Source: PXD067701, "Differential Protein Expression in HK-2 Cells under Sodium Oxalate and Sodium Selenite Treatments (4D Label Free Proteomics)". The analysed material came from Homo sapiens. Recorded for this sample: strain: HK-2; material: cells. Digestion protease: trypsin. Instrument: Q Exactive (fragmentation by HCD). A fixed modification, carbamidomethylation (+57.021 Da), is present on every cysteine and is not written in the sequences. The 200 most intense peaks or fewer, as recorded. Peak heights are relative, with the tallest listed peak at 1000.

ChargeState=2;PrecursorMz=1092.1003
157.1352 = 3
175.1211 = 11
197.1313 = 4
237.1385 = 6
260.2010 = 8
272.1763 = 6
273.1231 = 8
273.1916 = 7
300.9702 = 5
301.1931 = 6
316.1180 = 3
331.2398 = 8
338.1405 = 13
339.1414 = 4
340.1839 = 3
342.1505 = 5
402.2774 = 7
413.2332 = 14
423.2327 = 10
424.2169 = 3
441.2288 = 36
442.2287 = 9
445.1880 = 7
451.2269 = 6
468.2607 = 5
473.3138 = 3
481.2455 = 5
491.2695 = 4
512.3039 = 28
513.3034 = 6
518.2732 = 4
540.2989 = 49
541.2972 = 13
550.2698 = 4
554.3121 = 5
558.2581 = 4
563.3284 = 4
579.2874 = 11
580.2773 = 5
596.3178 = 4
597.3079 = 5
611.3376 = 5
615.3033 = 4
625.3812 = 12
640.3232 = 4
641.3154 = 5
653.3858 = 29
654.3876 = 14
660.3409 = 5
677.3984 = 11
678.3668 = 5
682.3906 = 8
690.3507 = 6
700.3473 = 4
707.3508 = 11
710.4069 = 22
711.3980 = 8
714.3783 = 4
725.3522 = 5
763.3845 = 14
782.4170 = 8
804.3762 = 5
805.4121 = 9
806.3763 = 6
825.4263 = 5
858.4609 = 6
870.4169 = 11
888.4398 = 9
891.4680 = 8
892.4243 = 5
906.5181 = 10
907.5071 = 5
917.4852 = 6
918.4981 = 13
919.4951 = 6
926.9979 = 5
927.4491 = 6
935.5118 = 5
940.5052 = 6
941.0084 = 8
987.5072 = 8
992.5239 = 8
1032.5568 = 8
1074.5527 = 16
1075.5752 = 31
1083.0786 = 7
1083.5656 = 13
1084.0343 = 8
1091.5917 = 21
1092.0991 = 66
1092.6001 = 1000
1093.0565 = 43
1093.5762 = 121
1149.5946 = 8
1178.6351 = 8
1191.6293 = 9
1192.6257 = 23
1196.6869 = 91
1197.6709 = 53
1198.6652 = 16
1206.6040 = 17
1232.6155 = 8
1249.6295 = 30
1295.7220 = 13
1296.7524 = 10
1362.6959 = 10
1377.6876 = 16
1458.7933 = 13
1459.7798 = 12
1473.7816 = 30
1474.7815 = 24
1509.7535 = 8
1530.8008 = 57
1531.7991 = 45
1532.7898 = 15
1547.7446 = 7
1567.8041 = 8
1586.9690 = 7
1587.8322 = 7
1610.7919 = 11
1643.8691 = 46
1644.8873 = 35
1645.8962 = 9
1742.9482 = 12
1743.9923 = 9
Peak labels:
ion	m/z
y2 +LK	260.20
y3 +A	331.24
y4 +A	402.28
y5 +A	473.31
y7 +GF	677.40
y9 +TQ	906.52
y12 +GEV	1191.63
y12 2+	596.32
y15 +PNA	1473.78
y16 +G	1530.80
y17 +L	1643.87
y18 +V	1742.95
y19 2+ +H	940.51
b4	441.23
b5 +V	540.30
b6 +L	653.39
b7 +G	710.41
b10 +PNA	992.52
b16 2+	782.42
b18 2+ +FA	891.47
a4	413.23
a5	512.30
precursor-H2O 2+	1083.08
precursor-NH3 2+	1083.57
precursor 2+	1092.10
b4 isotope	442.23
a5 isotope	513.30
b5 isotope	541.30
b6 isotope	654.39
y19 2+ isotope	941.01
y15 isotope	1474.78
y16 isotope	1531.80
y16 2nd isotope	1532.79
Match: VGFHVLGPNAGEVTQGFAAALK - confident, 99%
Chemical formula: C100H155N27O28
Calculated monoisotopic mass: 2182.1535 Da
Precursor mass error: +14.9 ppm
Intensity explained: 24%
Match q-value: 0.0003
Protein's organism: Homo sapiens
Peptide ends: one end was not made by the enzyme
Stretches of unproven order: V1-F3, P8-A10, G11-V13, T14-Q15, L21-K22